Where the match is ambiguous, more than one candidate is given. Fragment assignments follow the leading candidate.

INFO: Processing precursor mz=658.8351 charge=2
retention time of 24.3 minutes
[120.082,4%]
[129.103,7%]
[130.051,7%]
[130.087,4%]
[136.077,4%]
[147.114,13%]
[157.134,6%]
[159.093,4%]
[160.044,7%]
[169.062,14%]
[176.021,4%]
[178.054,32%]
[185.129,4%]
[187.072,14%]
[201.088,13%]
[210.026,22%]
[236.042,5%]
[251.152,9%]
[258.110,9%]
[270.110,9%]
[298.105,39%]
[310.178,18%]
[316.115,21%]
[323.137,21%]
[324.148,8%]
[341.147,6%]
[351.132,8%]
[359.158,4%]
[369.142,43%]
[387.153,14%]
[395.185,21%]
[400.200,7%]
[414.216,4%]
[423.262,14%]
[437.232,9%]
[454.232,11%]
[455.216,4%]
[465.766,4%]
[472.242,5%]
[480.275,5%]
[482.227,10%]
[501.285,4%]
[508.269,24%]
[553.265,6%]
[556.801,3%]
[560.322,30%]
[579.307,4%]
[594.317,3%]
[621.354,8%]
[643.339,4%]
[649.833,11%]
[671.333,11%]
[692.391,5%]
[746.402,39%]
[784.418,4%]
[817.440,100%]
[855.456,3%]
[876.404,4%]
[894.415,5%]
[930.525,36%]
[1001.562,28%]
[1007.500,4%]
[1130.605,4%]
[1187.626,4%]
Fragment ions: {"147.11": "y1", "310.18": "y2", "423.26": "y3", "560.32": "y4", "746.40": "y5", "817.44": "y6", "930.53": "y7", "465.77": "y7++", "1001.56": "y8", "501.29": "y8++", "1130.61": "y9", "1187.63": "y10", "594.32": "y10++", "187.07": "b2", "316.12": "b3", "387.15": "b4", "894.42": "b8", "1007.50": "b9", "129.10": "y1-H2O", "130.09": "y1-NH3", "556.80": "y9-H2O++", "169.06": "b2-H2O", "298.11": "b3-H2O", "369.14": "b4-H2O", "482.23": "b5-H2O", "553.27": "b6-H2O", "876.40": "b8-H2O", "359.16": "a4", "649.83": "parent-H2O++", "157.13": "internal AI-CO", "185.13": "internal AI", "201.09": "internal EA", "251.15": "internal HL", "258.11": "internal GEA", "324.15": "internal WH", "395.19": "internal AWH", "414.22": "internal HLY", "437.23": "internal WHL", "508.27": "internal IAWH", "136.08": "imm Y", "159.09": "imm W"}
Match: EGEAIAWHLYK
Confidence: secure
Formula: C62H89N15O17 | Calculated mass: 1315.6561 Da | Precursor error: -0.3 ppm | Bond coverage: 10 of 10 | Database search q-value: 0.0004 | Residues whose order the peaks leave open: none

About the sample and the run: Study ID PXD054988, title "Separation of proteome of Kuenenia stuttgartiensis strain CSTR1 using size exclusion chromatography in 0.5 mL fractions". Sample origin: Candidatus Kuenenia stuttgartensis. Recorded for this sample: run type: fraction series; strain: CSTR1; material: cell extract; extract: size exclusion fraction F4 (0.5 mL); fraction: F4. Enzyme: trypsin. Recorded with HCD fragmentation (instrument: Orbitrap Fusion).